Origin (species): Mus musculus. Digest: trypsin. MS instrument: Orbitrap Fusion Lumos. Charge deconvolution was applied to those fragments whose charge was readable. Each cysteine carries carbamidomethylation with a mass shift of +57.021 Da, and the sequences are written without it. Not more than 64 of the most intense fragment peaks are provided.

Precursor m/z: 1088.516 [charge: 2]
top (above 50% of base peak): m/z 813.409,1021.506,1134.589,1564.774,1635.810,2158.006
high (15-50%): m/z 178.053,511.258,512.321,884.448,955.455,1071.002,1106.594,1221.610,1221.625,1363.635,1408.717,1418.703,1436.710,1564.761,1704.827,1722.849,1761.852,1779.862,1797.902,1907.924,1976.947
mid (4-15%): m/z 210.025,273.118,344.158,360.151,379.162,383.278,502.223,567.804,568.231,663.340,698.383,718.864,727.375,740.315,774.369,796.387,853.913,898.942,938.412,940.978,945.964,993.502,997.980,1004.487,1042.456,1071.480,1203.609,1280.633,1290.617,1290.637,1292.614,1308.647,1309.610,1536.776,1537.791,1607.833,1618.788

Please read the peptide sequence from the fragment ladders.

The precursor at m/z 1088.516 with charge 2+ has a neutral mass of 2175.017 Da.

The y-ion series, read from the C-terminus, with a start of 19.018 (water plus a proton):
y? 740.315: +721.297 = an unread stretch
y? 1042.456: +302.141 = an unread stretch
y? 1363.635: +321.179 = an unread stretch
Remainder from the last y ion to MH+: 812.39 = an unread stretch

We read the b series from the N-terminus, starting from a proton (1.007):
b? 383.278: +382.271 = an unread stretch
b? 512.321: +129.043 = E
b? 698.383: +186.062 = tentatively W, or A + D, or E + G, order unknown
b? 813.409: +115.026 = D
b? 884.448: +71.039 = A
b? 1021.506: +137.058 = H
b? 1134.589: +113.083 = L/I
b? 1221.625: +87.036 = S
b? 1308.647: +87.022 = S
b? 1436.710: +128.063 = Q
b? 1564.774: +128.064 = Q
b? 1635.810: +71.036 = A
b? 1722.849: +87.039 = S
b? 1779.862: +57.013 = G
b? 1907.924: +128.062 = Q
The last b ion falls 250.09 short of MH+ minus water, which corresponds to tentatively S + Y, order unknown

From these steps alone: [382.271]E[186.062]DAHLSSQQASGQ[250.09]. Any L could be I.

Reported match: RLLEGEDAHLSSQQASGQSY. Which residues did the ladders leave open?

The gap of 382.271 is RLL, calculated 382.269.
The gap of 186.062 is GE, calculated 186.064.
The gap of 250.09 is SY, calculated 250.095.
The peptide's calculated mass is 2175.019 Da.

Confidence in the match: firm
Marked peaks: 273.118 -> int(SGQ), 344.158 -> int(SQQ), 360.151 -> int(SGQS), 379.162 -> y3-H2O, 383.278 -> b3, 512.321 -> b4, 567.804 -> b10++, 698.383 -> b6, 718.864 -> b13++, 740.315 -> y7, 774.369 -> b14-NH3++, 796.387 -> b7-NH3, 813.409 -> b7, 884.448 -> b8, 945.964 -> b18-NH3++, 997.980 -> b19++, 1004.487 -> b9-NH3, 1021.506 -> b9, 1042.456 -> y10, 1106.594 -> a10, 1134.589 -> b10, 1203.609 -> b11-H2O, 1221.625 -> b11, 1290.637 -> b12-H2O, 1308.647 -> b12, 1363.635 -> y13, 1408.717 -> a13, 1418.703 -> b13-H2O, 1436.710 -> b13, 1536.776 -> a14, 1537.791 -> a14 13C, 1564.774 -> b14, 1618.788 -> b15-NH3, 1635.810 -> b15, 1704.827 -> b16-H2O, 1722.849 -> b16, 1761.852 -> b17-H2O, 1779.862 -> b17, 1907.924 -> b18, 1976.947 -> b19-H2O